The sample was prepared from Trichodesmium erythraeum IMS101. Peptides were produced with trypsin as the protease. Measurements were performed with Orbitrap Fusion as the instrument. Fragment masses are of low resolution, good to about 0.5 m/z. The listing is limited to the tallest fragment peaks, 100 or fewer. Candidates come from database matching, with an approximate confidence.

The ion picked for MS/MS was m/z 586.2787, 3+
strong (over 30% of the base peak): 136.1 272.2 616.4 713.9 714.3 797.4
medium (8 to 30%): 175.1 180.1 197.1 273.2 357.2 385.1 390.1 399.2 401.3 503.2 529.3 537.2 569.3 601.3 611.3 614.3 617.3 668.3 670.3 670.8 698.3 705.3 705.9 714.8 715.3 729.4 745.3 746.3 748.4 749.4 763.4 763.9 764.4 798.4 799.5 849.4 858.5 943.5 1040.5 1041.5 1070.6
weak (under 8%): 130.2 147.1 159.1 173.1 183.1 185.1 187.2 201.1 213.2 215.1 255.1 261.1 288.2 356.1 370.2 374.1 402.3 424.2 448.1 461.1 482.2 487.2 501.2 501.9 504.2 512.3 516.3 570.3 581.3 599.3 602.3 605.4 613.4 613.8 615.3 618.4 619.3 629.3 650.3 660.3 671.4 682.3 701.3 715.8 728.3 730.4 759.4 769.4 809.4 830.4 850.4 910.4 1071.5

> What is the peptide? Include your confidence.
LM[+15.9949]ELNQYTFDVDPR
Chance of being right: 0.99

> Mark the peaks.
mz,ion
136.1,immonium Y
175.1,y(1)
255.1,y(2)-17
261.1,b(2)
272.2,y(2)
370.2,y(3)-17
390.1,b(3)
503.2,b(4)
599.3,b(5)-18
601.3,y(5)
602.3,y(5) 13C
728.3,b(6)-17
745.3,b(6)
748.4,y(6)
849.4,y(7)
850.4,y(7) 13C

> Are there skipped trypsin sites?
No missed sites.

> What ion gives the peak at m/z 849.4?
The ion y(7) gives the peak at m/z 849.4; it corresponds to the last 7 residues (TFDVDPR), charge 1+.

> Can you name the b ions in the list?
b2, b3, b4 and b6.

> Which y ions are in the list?
y1, y2, y5, y6 and y7.